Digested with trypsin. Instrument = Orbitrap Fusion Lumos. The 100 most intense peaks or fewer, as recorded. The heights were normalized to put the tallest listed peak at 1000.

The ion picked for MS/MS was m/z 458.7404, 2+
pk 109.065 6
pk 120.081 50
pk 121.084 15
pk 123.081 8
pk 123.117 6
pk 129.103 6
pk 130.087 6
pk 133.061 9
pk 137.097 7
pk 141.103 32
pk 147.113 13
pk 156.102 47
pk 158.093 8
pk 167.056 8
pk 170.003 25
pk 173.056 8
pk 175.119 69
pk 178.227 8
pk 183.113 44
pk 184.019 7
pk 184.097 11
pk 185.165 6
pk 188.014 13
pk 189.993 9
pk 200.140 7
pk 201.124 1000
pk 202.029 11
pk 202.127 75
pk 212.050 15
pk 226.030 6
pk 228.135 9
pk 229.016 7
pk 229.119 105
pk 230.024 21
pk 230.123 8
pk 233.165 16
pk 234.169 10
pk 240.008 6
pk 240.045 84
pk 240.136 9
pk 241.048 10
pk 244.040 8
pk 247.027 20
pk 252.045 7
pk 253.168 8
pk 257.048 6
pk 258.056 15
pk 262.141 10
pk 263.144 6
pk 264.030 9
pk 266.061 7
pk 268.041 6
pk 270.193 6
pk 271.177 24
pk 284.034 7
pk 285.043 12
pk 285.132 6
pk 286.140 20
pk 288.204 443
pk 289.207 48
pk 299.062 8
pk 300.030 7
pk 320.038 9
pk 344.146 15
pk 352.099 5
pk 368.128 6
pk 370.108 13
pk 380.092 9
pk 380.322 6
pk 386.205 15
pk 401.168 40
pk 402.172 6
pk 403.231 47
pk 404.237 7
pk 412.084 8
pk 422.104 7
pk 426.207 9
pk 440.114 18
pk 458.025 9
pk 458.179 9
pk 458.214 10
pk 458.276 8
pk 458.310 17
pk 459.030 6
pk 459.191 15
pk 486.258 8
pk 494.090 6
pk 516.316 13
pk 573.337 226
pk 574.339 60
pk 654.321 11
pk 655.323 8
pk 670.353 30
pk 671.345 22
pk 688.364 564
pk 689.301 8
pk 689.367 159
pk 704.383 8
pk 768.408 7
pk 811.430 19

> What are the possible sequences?
DIDGLDIR - 99%

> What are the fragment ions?
201.124 is a2, 688.364 is y6, 288.204 is y2, 573.337 is y5, 689.367 is y6 iso1, 229.119 is b2, 202.127 is a2 iso1, 175.119 is y1, 574.339 is y5 iso1, 289.207 is y2 iso1, 403.231 is y3, 401.168 is b4, 670.353 is y6-H2O, 271.177 is y2-NH3, 286.140 is internal-IDG, 386.205 is y3-NH3, 344.146 is b3, 516.316 is y4, 158.093 is y1-NH3, 173.056 is internal-DG, 230.123 is b2 iso1, 404.237 is y3 iso1, 270.193 is y2-H2O, 402.172 is b4 iso1